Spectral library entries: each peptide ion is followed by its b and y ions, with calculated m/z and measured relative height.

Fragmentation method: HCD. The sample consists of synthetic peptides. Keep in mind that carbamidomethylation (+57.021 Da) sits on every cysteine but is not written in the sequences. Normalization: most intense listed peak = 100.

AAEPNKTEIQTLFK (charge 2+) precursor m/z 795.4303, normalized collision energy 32
<143.081, 36> b2
<147.113, 25> y1
<272.124, 15> b3
<294.181, 53> y2
<369.177, 2> b4
<407.265, 11> y3
<421.206, 1> b8++
<483.220, 5> b5
<508.313, 15> y4
<541.777, 5> b10++
<554.324, 7> y9++
<592.301, 10> b11++
<611.346, 10> y10++
<636.372, 10> y5
<659.872, 100> y11++
<712.362, 4> b7
<724.393, 6> y12++
<749.456, 12> y6
<759.912, 3> y13++
<841.405, 9> b8
<878.498, 15> y7
<954.489, 9> b9
<979.546, 40> y8
<1082.548, 4> b10
<1107.641, 13> y9
<1183.595, 6> b11
<1221.684, 7> y10
<1296.679, 3> b12
<1318.737, 24> y11
<1443.748, 2> b13

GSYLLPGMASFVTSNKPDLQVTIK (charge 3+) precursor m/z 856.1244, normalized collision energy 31
<147.113, 13> y1
<260.197, 10> y2
<308.124, 63> b3
<361.245, 17> y3
<421.208, 48> b4
<460.313, 10> y4
<534.292, 14> b5
<588.372, 4> y5
<701.456, 10> y6
<795.448, 5> y14++
<838.965, 5> y15++
<874.483, 6> y16++
<913.535, 32> y8
<940.003, 3> y17++
<968.514, 11> y18++
<1017.040, 100> y19++
<1041.630, 8> y9
<1073.583, 15> y20++
<1155.673, 9> y10
<1242.705, 11> y11
<1343.753, 25> y12
<1442.821, 12> y13
<1676.922, 3> y15

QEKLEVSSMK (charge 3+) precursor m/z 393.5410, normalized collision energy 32
<147.113, 66> y1
<226.612, 3> y4++
<258.108, 2> b2
<276.147, 1> y5++
<278.153, 43> y2
<365.185, 40> y3
<386.203, 2> b3
<451.235, 2> b8++
<452.217, 100> y4
<461.257, 1> y8++
<499.287, 2> b4
<525.779, 10> y9++
<551.286, 28> y5
<680.328, 13> y6
<727.398, 1> b6
<793.412, 7> y7